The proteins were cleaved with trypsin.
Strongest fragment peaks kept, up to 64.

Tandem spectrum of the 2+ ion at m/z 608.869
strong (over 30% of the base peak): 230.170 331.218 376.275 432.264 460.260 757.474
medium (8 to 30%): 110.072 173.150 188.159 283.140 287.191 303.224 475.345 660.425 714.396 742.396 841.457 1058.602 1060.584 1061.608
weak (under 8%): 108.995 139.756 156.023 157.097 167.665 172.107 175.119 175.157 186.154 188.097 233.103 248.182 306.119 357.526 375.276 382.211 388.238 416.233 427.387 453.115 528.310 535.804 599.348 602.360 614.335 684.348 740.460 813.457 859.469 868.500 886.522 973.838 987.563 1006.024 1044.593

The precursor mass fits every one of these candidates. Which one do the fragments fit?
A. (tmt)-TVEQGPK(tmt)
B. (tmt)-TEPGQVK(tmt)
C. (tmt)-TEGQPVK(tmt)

B
b and y ion matches: 4 for A, 10 for B and 8 for C.

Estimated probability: 99%
Fragment annotation:
ion	m/z
y1	376.275
y2	475.345
y4	660.425
y5	757.474
y6	886.522
b1	331.218
b2	460.260
b4	614.335
b5	742.396
b6	841.457
y6-H2O	868.500
a1	303.224
a2	432.264
a5	714.396
PGQ internal	283.140
PGQV internal	382.211
whole tag	230.170